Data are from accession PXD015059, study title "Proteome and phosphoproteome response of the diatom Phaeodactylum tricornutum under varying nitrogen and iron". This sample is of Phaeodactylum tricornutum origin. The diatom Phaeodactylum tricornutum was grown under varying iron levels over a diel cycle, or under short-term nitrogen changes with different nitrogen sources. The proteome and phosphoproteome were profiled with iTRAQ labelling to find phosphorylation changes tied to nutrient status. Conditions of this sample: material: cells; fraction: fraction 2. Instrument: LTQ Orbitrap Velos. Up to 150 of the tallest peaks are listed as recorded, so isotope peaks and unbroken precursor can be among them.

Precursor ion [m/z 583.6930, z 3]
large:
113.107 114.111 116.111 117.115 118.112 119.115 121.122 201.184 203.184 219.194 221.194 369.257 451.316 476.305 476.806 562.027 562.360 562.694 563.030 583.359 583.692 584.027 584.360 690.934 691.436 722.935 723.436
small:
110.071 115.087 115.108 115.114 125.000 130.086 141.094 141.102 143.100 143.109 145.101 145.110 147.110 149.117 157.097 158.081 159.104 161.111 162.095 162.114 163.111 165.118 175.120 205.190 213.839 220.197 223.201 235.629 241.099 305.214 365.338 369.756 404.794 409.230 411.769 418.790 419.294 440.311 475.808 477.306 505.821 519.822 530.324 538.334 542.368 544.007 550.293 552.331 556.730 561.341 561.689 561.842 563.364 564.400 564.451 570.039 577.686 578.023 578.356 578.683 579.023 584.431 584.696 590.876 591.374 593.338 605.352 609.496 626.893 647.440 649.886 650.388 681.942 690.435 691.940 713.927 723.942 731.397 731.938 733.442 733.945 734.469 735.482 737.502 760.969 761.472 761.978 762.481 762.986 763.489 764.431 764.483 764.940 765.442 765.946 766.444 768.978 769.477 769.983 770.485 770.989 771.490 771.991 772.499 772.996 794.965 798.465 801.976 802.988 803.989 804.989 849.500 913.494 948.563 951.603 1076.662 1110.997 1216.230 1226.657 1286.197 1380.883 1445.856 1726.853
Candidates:
#1 [iTRAQ8plex]-K[iTRAQ8plex]VDSM[Oxidation]IK[iTRAQ8plex] | confident, 99%
PTMs: an iTRAQ 8-plex tag on the N-terminus, an iTRAQ 8-plex tag on K1, oxidation on M5 and an iTRAQ 8-plex tag on K7
Measured neutral mass: 1748.057 Da
Residues whose order the peaks leave open: none
Ions assigned: 451.316: y1, 564.400: y2, 798.465: y4, 913.494: y5, 737.502: b1, 369.257: b1(2+), 418.790: b2(2+), 951.603: b3, 476.305: b3(2+), 519.822: b4(2+), 593.338: b5(2+), 649.886: b6(2+), 647.440: y3-64, 734.469: y4-64, 849.500: y5-64, 948.563: y6-64, 562.360: precursor-64(3+), 577.686: precursor-18(3+), 578.023: precursor-17(3+), 583.692: precursor(3+), 305.214: intact tag, 113.107: tag reporter, 114.111: tag reporter, 115.108: tag reporter, 115.114: tag reporter, 116.111: tag reporter, 117.115: tag reporter, 118.112: tag reporter, 119.115: tag reporter, 121.122: tag reporter, 369.756: b1(2+) isotope, 419.294: b2(2+) isotope, 476.806: b3(2+) isotope, 477.306: b3(2+) 2nd isotope, 562.694: precursor-64(3+) isotope, 563.030: precursor-64(3+) 2nd isotope, 563.364: precursor-64(3+) 3rd isotope, 578.356: precursor-17(3+) isotope, 578.683: precursor-17(3+) 2nd isotope, 579.023: precursor-17(3+) 3rd isotope, 584.027: precursor(3+) isotope, 584.360: precursor(3+) 2nd isotope, 584.696: precursor(3+) 3rd isotope, 650.388: b6(2+) isotope, 735.482: y4-64 isotope